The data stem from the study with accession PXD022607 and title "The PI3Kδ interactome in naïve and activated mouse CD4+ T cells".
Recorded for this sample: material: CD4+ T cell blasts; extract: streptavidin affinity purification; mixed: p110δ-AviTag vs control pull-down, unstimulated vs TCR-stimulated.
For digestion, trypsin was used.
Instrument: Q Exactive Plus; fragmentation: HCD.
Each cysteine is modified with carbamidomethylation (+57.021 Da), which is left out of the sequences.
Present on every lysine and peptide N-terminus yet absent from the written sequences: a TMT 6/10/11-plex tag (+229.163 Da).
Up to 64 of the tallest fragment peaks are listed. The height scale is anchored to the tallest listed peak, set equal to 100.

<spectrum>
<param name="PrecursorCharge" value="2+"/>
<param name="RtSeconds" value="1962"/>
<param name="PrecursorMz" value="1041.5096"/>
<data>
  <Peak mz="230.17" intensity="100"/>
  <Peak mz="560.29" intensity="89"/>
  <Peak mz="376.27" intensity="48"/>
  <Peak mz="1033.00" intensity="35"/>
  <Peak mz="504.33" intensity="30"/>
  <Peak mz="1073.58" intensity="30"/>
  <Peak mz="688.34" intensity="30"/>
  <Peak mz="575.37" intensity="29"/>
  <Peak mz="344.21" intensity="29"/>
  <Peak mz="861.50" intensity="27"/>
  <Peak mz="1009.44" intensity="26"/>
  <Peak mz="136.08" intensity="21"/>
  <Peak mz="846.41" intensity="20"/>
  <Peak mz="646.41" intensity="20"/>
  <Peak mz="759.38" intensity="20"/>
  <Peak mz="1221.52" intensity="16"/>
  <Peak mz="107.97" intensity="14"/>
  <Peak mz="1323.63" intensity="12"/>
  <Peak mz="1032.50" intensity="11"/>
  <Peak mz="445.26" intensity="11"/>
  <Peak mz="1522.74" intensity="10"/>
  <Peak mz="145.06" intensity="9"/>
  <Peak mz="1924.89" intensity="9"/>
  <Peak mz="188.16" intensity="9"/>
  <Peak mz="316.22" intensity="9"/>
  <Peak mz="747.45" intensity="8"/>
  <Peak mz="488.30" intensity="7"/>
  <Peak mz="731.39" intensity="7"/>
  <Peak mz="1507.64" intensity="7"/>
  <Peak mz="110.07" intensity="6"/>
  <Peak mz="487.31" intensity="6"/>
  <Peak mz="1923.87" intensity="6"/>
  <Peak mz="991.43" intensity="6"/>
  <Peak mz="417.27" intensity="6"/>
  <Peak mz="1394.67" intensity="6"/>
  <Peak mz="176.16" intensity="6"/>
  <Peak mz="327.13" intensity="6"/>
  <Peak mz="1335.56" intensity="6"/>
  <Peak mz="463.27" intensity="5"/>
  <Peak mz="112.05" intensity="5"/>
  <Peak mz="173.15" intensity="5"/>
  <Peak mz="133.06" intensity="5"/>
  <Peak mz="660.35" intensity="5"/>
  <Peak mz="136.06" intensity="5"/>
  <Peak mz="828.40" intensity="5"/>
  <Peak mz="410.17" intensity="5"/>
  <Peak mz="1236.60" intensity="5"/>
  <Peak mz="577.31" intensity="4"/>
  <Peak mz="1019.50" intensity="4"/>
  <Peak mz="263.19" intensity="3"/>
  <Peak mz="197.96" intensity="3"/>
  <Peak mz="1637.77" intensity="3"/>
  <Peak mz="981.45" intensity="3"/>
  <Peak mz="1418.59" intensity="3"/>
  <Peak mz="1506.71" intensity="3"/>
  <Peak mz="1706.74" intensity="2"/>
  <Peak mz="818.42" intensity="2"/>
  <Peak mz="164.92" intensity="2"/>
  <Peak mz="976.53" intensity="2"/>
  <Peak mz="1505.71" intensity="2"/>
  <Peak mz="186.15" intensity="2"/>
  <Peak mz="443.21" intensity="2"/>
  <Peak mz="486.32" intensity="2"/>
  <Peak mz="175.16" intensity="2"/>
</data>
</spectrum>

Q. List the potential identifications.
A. NTDQASM(+31.99)PDNTAAQK, 90%

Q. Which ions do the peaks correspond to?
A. 230.17 [intact tag]; 316.22 [a1]; 327.13 [int. PDN]; 344.21 [b1]; 376.27 [y1]; 417.27 [a2]; 445.26 [b2]; 486.32 [y2-H2O]; 487.31 [y2-NH3]; 504.33 [y2]; 560.29 [b3]; 575.37 [y3]; 646.41 [y4]; 660.35 [a4]; 688.34 [b4]; 731.39 [a5]; 747.45 [y5]; 759.38 [b5]; 818.42 [a6]; 828.40 [b6-H2O]; 846.41 [b6]; 861.50 [y6]; 976.53 [y7]; 981.45 [a7]; 991.43 [b7-H2O]; 1009.44 [b7]; 1032.50 [precursor-H2O++]; 1033.00 [precursor-NH3++]; 1073.58 [y8]; 1221.52 [b9]; 1236.60 [y9]; 1323.63 [y10]; 1335.56 [b10]; 1394.67 [y11]; 1418.59 [b11-H2O]; 1505.71 [y12-NH3]; 1506.71 [y12-NH3 13C]; 1507.64 [b12]; 1522.74 [y12]; 1637.77 [y13]; 1706.74 [b14]